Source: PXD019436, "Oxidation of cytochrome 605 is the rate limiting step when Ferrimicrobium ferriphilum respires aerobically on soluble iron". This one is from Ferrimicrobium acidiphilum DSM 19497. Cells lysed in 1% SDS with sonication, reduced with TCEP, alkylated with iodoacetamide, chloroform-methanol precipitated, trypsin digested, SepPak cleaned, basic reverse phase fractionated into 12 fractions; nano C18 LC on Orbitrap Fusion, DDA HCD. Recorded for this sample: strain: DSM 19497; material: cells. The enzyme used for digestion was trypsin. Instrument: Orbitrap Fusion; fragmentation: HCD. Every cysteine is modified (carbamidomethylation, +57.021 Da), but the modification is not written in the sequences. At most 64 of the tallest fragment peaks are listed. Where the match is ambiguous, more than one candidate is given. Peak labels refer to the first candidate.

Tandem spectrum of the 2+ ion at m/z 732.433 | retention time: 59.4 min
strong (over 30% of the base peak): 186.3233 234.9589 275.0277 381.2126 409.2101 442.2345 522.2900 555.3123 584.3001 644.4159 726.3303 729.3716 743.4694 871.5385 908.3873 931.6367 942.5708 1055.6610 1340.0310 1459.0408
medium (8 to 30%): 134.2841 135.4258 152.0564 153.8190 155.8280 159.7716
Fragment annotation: {"y9": 942.5708, "a4": 381.2126, "y10": 1055.6610, "b4": 409.2101, "y8": 871.5385, "b5": 522.2900, "y6": 644.4159, "y7": 743.4694}
Match: (pyro)-QPSILAQVITAALR - 0.90
Modifications: cyclisation to pyroglutamate on the N-terminus
Molecular formula: C66H114N18O19
Calculated monoisotopic mass: 1462.8508 Da
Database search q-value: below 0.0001
Source protein: Putative gamma-glutamyltransferase YwrD (ywrD, A0A0D8FZ09)
Location: 417-430
Organism: Ferrimicrobium acidiphilum
Neutral mass: 1462.851 Da
Stretches of unproven order: Q1-I4, I9-R14